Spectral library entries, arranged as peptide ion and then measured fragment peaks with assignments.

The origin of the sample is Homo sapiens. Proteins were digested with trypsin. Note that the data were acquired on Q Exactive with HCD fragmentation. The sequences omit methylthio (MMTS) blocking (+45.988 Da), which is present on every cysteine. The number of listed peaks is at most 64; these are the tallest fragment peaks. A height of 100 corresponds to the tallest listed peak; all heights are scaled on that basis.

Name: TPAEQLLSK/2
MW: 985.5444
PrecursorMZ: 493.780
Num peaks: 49
70.066 99 immonium P
72.082 24
74.061 50 a1
77.578 4
80.611 4
84.045 18 immonium E-H2O
84.082 62 immonium K-NH3
86.097 100 immonium L/I
88.040 4
101.071 15 immonium Q
102.055 6 immonium E
110.072 18
120.081 38
129.103 54 y1-H2O
130.087 33 y1-NH3
136.075 27
141.102 14 int(PA-CO)
143.116 4
147.113 56 y1
153.102 6
169.097 13 int(PA)
171.112 28 a2
175.118 5
199.108 14 b2
201.086 4 int(AE)
203.118 22
217.082 5
234.145 27 y2
243.134 6
258.146 15
267.117 23
276.157 8
329.144 13 int(AEQ)
347.230 8 y3
353.131 5
355.124 6
389.238 8
393.213 5
421.227 5
429.744 5
442.231 6 int(AEQL)
443.256 42 y8^2
488.310 5
517.219 6
539.277 5
588.370 5 y5
628.366 6
717.415 8 y6
788.452 23 y7
Assignment confidence: near certain, 99%

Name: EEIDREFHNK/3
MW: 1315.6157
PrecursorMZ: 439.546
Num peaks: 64
102.055 40 a1
110.071 100 immonium H
120.081 34 immonium F
129.066 22
129.102 73 y1-H2O
130.086 24 y1-NH3
147.112 33 y1
157.133 13
167.081 27
171.076 13
173.128 33
180.101 10
195.076 44
197.128 10
201.123 11
209.092 18
213.087 31
217.081 10
226.118 31
231.097 19 a2
234.144 16
241.081 31 b2-H2O
244.128 22 y2-NH3
252.107 16 int(HN)
255.108 10
261.155 51 y2
329.158 17
343.157 11
385.699 23
398.214 24 y3
400.177 12
400.672 10
407.202 10 y6-NH3^2
415.715 16 y6^2
433.874 11 precursor-NH3^3
455.713 10
456.717 12
464.222 12 y7-H2O^2
464.722 20
465.217 10
473.229 61 y7^2
514.263 9 int(EIDR)
520.248 14
520.766 12 y8-H2O^2
521.259 21 y8-NH3^2
529.771 37 y8^2
548.246 10 int(DREF)
570.277 10 int(REFH)
586.271 10
618.343 12
625.292 18 b5-H2O
633.334 11
657.310 13
661.327 12
662.369 20
678.330 18
685.301 25
726.338 13
754.334 16 b6-H2O
770.391 10
798.388 23
799.379 11
800.337 11
901.401 12 b7-H2O
Assignment confidence: near certain, 99%

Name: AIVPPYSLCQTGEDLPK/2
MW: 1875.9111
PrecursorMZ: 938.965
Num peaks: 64
129.102 6 y1-H2O
130.086 2 y1-NH3
136.075 14 immonium Y
147.112 7 y1
157.133 17 a2
175.118 3
185.128 29 b2
195.113 3 int(PP)
201.122 2 int(SL)
226.118 3
226.154 8 y2-H2O
233.128 3
235.144 7
244.165 53 y2
247.107 2
263.138 7
357.249 10 y3
358.176 6 int(PPY)
389.144 8
403.145 3 int(TGED)
418.174 2
445.207 3 int(PPYS)
446.166 10
472.274 3 y4
540.278 3
544.272 3
558.287 2 int(PPYSL)
690.334 3
707.285 3 int(PPYSLC)
729.396 3
748.834 7 y13^2
759.391 10 y7
788.862 6 y14-NH3^2
789.353 2
797.366 100 y14^2
803.414 3
825.445 3
835.343 6
836.330 3
870.420 3 y8-NH3
887.435 3 y8
932.463 3
1017.525 3
1036.430 13 y9
1095.545 3
1096.510 2
1103.099 11
1103.578 7
1122.450 3
1135.077 7
1149.517 6 y10
1236.555 10 y11
1237.482 42
1239.497 6
1258.602 14 b12-H2O
1322.584 3
1332.594 3
1350.568 18
1399.613 5 y12
1400.614 5 y12+i
1496.665 20 y13
1515.745 7
1593.730 27 y14
1594.710 14
Assignment confidence: near certain, 99%

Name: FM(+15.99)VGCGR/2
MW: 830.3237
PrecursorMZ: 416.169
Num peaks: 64
60.045 1
60.056 1
70.066 19
72.081 6 immonium V
73.029 1
74.060 7
84.081 5
86.096 15
110.072 6
112.087 4 immonium R-NH3
113.071 1
115.086 3
116.071 2
120.081 90 immonium F
122.009 1
129.102 7 int(VG-CO)
136.039 1
143.117 4
147.112 3
155.117 2
157.097 3 int(VG)
158.092 6 y1-NH3
159.076 1
172.107 1
173.128 5
175.118 8 y1
183.112 4
186.090 1
201.123 2
203.117 16
214.085 100
215.113 5 y2-NH3
219.117 5 int(M(+15.99)V-CO)
223.107 1
231.112 13 b2-CH4SO
232.140 4 y2
234.144 4
247.109 1 int(M(+15.99)V)
274.108 7
278.083 5
295.110 14 b2
301.112 1
302.185 1
310.635 9 y6-CH4SO^2
330.180 1 b3-CH4SO
342.631 1 y6^2
364.108 2 y3-NH3
381.135 5 y3
384.169 21 precursor-CH4SO^2
403.122 1
421.131 4 y4-NH3
432.253 2
438.157 48 y4
439.237 1
457.252 4
503.173 1
520.199 3 y5-NH3
537.225 80 y5
547.208 9
603.232 2
620.262 16 y6-CH4SO
648.256 2
684.258 8 y6
694.361 1
Assignment confidence: near certain, 99%

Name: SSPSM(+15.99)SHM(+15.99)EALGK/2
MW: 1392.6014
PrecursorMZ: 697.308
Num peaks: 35
110.072 10 immonium H
128.338 7
129.066 7
129.102 47 y1-H2O
130.085 11 y1-NH3
147.076 14 a2
147.112 35 y1
157.097 7 int(SP-CO)
175.071 24 b2
185.092 10 int(SP)
186.123 13 y2-H2O
204.134 100 y2
228.883 8
317.218 23 y3
332.125 8 int(PSM(+15.99))
388.257 19 y4
452.167 7
517.299 8 y5
530.252 9
546.275 24
566.741 9
569.264 9
578.275 98 y11-CH4SO^2
601.266 12 y11-H2O^2
610.274 68 y11^2
621.789 13
656.309 9
665.312 44 precursor-CH4SO^2
801.402 8 y7
824.424 11 y8-CH4SO
888.422 27 y8
971.461 13 y9-CH4SO
1058.476 10
1122.494 8 y10
1155.541 11 y11-CH4SO
Assignment confidence: near certain, 99%